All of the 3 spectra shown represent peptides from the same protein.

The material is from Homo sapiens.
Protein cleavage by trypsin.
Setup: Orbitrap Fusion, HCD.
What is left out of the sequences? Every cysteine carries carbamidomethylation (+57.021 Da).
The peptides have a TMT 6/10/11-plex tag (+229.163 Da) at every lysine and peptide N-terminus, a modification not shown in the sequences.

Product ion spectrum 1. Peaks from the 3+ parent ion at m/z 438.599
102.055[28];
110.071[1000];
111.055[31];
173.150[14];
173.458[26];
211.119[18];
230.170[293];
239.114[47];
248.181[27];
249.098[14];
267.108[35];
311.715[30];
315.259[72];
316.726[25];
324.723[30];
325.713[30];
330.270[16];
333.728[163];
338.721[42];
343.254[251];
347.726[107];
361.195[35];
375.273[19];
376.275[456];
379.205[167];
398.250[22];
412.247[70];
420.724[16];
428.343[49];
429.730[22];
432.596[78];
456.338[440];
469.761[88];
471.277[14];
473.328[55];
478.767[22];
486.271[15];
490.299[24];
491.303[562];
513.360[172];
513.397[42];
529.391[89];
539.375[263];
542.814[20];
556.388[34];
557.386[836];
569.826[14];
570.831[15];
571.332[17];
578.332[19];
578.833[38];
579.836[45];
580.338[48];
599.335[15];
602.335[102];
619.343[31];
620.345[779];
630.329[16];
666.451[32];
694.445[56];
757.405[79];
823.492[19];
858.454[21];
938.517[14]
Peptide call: LLTHEDK [confident]
Fragment assignments:
102.055[28] = immonium E;
110.071[1000] = immonium H;
111.055[31] = none;
173.150[14] = none;
173.458[26] = none;
211.119[18] = internal TH-CO;
230.170[293] = tag ion;
239.114[47] = internal TH;
248.181[27] = none;
249.098[14] = internal HE-H2O;
267.108[35] = internal HE;
311.715[30] = none;
315.259[72] = a1;
316.726[25] = none;
324.723[30] = none;
325.713[30] = none;
330.270[16] = none;
333.728[163] = none;
338.721[42] = b4-H2O++;
343.254[251] = b1;
347.726[107] = b4++;
361.195[35] = none;
375.273[19] = none;
376.275[456] = y1;
379.205[167] = y4++;
398.250[22] = none;
412.247[70] = b5++;
420.724[16] = y5-H2O++;
428.343[49] = a2;
429.730[22] = y5++;
432.596[78] = precursor-H2O+++;
456.338[440] = b2;
469.761[88] = b6++;
471.277[14] = none;
473.328[55] = none;
478.767[22] = none;
486.271[15] = y6++;
490.299[24] = none;
491.303[562] = y2;
513.360[172] = none;
513.397[42] = none;
529.391[89] = a3;
539.375[263] = b3-H2O;
542.814[20] = none;
556.388[34] = none;
557.386[836] = b3;
569.826[14] = none;
570.831[15] = none;
571.332[17] = none;
578.332[19] = none;
578.833[38] = none;
579.836[45] = none;
580.338[48] = none;
599.335[15] = none;
602.335[102] = y3-H2O;
619.343[31] = none;
620.345[779] = y3;
630.329[16] = none;
666.451[32] = a4;
694.445[56] = b4;
757.405[79] = y4;
823.492[19] = b5;
858.454[21] = y5;
938.517[14] = b6

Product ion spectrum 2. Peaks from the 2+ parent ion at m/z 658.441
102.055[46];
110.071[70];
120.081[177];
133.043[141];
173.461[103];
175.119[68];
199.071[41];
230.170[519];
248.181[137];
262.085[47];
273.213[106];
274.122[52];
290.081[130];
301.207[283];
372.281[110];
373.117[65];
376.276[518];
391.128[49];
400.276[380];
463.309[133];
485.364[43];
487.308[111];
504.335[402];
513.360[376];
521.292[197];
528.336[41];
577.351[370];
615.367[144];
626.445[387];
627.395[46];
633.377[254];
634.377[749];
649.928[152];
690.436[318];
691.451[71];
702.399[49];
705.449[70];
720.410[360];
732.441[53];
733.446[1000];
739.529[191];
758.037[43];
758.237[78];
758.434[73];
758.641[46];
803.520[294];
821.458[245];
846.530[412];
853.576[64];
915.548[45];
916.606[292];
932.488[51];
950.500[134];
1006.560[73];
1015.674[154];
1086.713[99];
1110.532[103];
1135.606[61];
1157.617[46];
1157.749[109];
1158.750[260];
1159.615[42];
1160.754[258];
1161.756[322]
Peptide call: AVLLINSK [confident]
Fragment assignments:
102.055[46] = none;
110.071[70] = none;
120.081[177] = none;
133.043[141] = none;
173.461[103] = none;
175.119[68] = none;
199.071[41] = none;
230.170[519] = tag ion;
248.181[137] = none;
262.085[47] = none;
273.213[106] = a1;
274.122[52] = none;
290.081[130] = none;
301.207[283] = b1;
372.281[110] = a2;
373.117[65] = none;
376.276[518] = y1;
391.128[49] = none;
400.276[380] = b2;
463.309[133] = y2;
485.364[43] = a3;
487.308[111] = none;
504.335[402] = none;
513.360[376] = b3;
521.292[197] = none;
528.336[41] = none;
577.351[370] = y3;
615.367[144] = none;
626.445[387] = b4;
627.395[46] = none;
633.377[254] = none;
634.377[749] = none;
649.928[152] = precursor-NH3++;
690.436[318] = y4;
691.451[71] = none;
702.399[49] = none;
705.449[70] = none;
720.410[360] = none;
732.441[53] = none;
733.446[1000] = none;
739.529[191] = b5;
758.037[43] = none;
758.237[78] = none;
758.434[73] = none;
758.641[46] = none;
803.520[294] = y5;
821.458[245] = none;
846.530[412] = none;
853.576[64] = b6;
915.548[45] = none;
916.606[292] = y6;
932.488[51] = none;
950.500[134] = none;
1006.560[73] = none;
1015.674[154] = y7;
1086.713[99] = none;
1110.532[103] = none;
1135.606[61] = none;
1157.617[46] = none;
1157.749[109] = none;
1158.750[260] = none;
1159.615[42] = none;
1160.754[258] = none;
1161.756[322] = none

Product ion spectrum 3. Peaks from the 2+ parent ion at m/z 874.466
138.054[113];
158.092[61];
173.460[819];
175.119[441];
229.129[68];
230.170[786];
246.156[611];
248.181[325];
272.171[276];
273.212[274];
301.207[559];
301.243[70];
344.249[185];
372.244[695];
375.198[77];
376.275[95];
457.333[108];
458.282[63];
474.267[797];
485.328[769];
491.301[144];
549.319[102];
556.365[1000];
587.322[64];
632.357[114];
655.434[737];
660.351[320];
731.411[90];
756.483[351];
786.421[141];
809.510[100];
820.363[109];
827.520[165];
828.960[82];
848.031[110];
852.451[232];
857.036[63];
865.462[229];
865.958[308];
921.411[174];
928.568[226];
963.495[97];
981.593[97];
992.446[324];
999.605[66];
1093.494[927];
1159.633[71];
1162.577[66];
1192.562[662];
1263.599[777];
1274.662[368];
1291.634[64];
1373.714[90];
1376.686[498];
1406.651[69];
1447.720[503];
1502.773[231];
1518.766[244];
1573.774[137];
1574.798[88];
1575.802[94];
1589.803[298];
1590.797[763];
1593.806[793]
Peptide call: AALAVTATACDVEAR [confident]
Fragment assignments:
138.054[113] = none;
158.092[61] = y1-NH3;
173.460[819] = none;
175.119[441] = y1;
229.129[68] = y2-NH3;
230.170[786] = tag ion;
246.156[611] = y2;
248.181[325] = none;
272.171[276] = none;
273.212[274] = a1;
301.207[559] = b1;
301.243[70] = none;
344.249[185] = a2;
372.244[695] = b2;
375.198[77] = y3;
376.275[95] = none;
457.333[108] = a3;
458.282[63] = none;
474.267[797] = y4;
485.328[769] = b3;
491.301[144] = none;
549.319[102] = none;
556.365[1000] = b4;
587.322[64] = none;
632.357[114] = none;
655.434[737] = b5;
660.351[320] = none;
731.411[90] = none;
756.483[351] = b6;
786.421[141] = none;
809.510[100] = b7-H2O;
820.363[109] = y7;
827.520[165] = b7;
828.960[82] = none;
848.031[110] = none;
852.451[232] = none;
857.036[63] = none;
865.462[229] = precursor-H2O++;
865.958[308] = precursor-NH3++;
921.411[174] = y8;
928.568[226] = b8;
963.495[97] = none;
981.593[97] = b9-H2O;
992.446[324] = y9;
999.605[66] = b9;
1093.494[927] = y10;
1159.633[71] = b10;
1162.577[66] = none;
1192.562[662] = y11;
1263.599[777] = y12;
1274.662[368] = b11;
1291.634[64] = none;
1373.714[90] = none;
1376.686[498] = y13;
1406.651[69] = none;
1447.720[503] = y14;
1502.773[231] = b13;
1518.766[244] = none;
1573.774[137] = none;
1574.798[88] = none;
1575.802[94] = none;
1589.803[298] = none;
1590.797[763] = none;
1593.806[793] = none

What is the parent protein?
Armadillo repeat-containing protein 3 (ARMC3, Q5W041).

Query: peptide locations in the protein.
LLTHEDK (75-81), AALAVTATACDVEAR (459-473), AVLLINSK (600-607).

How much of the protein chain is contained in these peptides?
covered=30; length=872 residues; coverage=3%